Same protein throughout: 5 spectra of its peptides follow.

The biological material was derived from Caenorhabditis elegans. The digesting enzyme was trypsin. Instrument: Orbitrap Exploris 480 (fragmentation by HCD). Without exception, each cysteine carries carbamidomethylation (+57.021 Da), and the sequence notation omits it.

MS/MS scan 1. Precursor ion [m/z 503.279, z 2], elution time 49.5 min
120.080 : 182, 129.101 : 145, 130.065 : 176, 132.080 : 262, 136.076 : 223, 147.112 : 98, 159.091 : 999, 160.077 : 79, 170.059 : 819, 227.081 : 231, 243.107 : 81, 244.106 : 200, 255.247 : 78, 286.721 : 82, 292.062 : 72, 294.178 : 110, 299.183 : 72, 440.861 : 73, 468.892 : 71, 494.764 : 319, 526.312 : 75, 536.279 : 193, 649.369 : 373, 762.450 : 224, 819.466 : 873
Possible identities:
#1 WGILNQFK: 99%
Interpreted peaks: y1 = 147.112 | y2 = 294.178 | y4 = 536.279 | y6 = 762.450 | y7 = 819.466 | b2 = 244.106 | y1-H2O = 129.101 | precursor-NH3++ = 494.764 | int. NQ = 243.107 | immonium F = 120.080 | immonium W = 159.091

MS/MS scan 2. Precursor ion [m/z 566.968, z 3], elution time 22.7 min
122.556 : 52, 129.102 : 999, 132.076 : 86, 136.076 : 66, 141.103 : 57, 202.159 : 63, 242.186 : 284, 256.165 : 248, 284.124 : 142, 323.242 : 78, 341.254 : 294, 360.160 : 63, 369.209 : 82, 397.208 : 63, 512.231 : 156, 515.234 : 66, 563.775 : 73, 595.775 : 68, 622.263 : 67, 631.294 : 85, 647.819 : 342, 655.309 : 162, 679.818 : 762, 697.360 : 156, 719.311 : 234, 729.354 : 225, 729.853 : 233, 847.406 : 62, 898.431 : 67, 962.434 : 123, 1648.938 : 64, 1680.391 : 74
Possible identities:
#1 LKVPADIDKPDGQM(ox)R: 99%
Interpreted peaks: y5 = 622.263 | y6 = 719.311 | y6++ = 360.160 | y7 = 847.406 | y8 = 962.434 | y10++ = 595.775 | y11++ = 631.294 | y12++ = 679.818 | y13++ = 729.354 | b2 = 242.186 | b3 = 341.254 | y8-CH4SO = 898.431 | y10-CH4SO++ = 563.775 | y12-CH4SO++ = 647.819 | y13-CH4SO++ = 697.360 | b3-H2O = 323.242 | int. PAD = 284.124 | int. PADI = 397.208 | int. PADID = 512.231 | y13++ isotope = 729.853

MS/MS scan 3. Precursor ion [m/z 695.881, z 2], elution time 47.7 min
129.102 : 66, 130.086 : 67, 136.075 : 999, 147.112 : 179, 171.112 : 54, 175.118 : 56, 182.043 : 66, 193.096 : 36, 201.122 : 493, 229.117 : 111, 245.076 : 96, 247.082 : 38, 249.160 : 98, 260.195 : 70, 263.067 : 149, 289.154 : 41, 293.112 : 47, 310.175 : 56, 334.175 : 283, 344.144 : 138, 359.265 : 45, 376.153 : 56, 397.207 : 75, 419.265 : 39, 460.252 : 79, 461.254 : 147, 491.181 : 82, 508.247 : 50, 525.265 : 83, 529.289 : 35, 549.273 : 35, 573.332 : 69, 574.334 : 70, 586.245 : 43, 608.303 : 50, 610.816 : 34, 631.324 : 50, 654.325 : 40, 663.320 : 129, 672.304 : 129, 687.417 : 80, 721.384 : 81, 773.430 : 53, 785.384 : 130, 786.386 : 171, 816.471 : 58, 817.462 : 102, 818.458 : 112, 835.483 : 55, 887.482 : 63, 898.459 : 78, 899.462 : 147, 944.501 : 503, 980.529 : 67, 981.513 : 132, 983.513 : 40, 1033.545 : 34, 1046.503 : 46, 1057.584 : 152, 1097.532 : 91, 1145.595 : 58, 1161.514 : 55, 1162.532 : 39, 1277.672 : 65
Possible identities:
#1 LGYLGNDDALVLK: 99%
Interpreted peaks: y1 = 147.112 | y2 = 260.195 | y3 = 359.265 | y7 = 773.430 | y8 = 887.482 | y9 = 944.501 | y10 = 1057.584 | y10++ = 529.289 | y12 = 1277.672 | b2 = 171.112 | b3 = 334.175 | y1-H2O = 129.102 | y1-NH3 = 130.086 | immonium Y = 136.075

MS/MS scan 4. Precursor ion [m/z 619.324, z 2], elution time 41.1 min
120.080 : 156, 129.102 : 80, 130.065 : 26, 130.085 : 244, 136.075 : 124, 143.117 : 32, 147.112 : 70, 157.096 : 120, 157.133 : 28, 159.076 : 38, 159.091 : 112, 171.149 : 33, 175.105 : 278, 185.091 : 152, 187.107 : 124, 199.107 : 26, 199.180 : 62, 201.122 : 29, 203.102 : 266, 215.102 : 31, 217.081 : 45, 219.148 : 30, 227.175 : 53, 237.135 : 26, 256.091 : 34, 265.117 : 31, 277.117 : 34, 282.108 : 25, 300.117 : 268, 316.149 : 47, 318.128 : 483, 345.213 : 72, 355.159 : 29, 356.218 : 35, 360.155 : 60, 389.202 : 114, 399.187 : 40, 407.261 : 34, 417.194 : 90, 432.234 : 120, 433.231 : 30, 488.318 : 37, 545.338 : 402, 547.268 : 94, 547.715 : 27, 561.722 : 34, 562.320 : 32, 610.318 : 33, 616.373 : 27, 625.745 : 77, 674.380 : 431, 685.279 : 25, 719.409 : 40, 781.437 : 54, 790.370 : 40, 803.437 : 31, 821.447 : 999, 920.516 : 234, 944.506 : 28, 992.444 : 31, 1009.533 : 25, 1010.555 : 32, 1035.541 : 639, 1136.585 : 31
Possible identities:
#1 TTDVFEGSIIR: 99%
Interpreted peaks: y4 = 488.318 | y5 = 545.338 | y6 = 674.380 | y7 = 821.447 | y8 = 920.516 | y9 = 1035.541 | y10 = 1136.585 | b2 = 203.102 | b3 = 318.128 | b4 = 417.194 | y7-H2O = 803.437 | b2-H2O = 185.091 | b3-H2O = 300.117 | b4-H2O = 399.187 | a2 = 175.105 | a4 = 389.202 | precursor-H2O++ = 610.318 | int. DV-CO = 187.107 | int. II-CO = 199.180 | int. SI = 201.122 | int. DV = 215.102 | int. TD = 217.081 | int. II = 227.175 | int. FE = 277.117 | int. TDV = 316.149 | immonium F = 120.080

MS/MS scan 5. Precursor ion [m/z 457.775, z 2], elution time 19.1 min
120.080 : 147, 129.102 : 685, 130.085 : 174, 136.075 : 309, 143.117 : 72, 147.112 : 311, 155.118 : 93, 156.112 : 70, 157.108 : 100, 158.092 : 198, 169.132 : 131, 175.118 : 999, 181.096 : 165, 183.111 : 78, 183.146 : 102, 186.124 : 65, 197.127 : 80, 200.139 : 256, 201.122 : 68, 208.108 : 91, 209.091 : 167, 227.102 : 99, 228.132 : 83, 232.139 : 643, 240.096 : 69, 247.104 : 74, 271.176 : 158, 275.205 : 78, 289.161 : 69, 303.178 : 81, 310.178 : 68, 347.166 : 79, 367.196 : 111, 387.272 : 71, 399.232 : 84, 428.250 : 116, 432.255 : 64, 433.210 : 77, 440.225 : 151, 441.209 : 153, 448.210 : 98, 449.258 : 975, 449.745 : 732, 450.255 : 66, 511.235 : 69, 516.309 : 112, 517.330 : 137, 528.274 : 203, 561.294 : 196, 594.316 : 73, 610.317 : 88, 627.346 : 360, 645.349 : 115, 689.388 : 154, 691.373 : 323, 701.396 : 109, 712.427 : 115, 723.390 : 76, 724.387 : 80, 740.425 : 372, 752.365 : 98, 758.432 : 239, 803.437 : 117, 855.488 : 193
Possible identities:
#1 RLEEVLR: 99%
Interpreted peaks: y1 = 175.118 | y3 = 387.272 | y4 = 516.309 | y5 = 645.349 | y6 = 758.432 | b3 = 399.232 | b4 = 528.274 | b5 = 627.346 | b6 = 740.425 | y1-H2O = 157.108 | y1-NH3 = 158.092 | y2-NH3 = 271.176 | b5-NH3 = 610.317 | b6-NH3 = 723.390 | a6 = 712.427 | precursor-NH3++ = 449.258

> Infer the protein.
mRNA transport homolog 4 (mtr-4, Q23223).

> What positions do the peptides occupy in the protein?
WGILNQFK (658-665), LKVPADIDKPDGQMR (729-743), LGYLGNDDALVLK (846-858), TTDVFEGSIIR (969-979), RLEEVLR (983-989).

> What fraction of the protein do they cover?
5%, that is 54 of 1026 residues.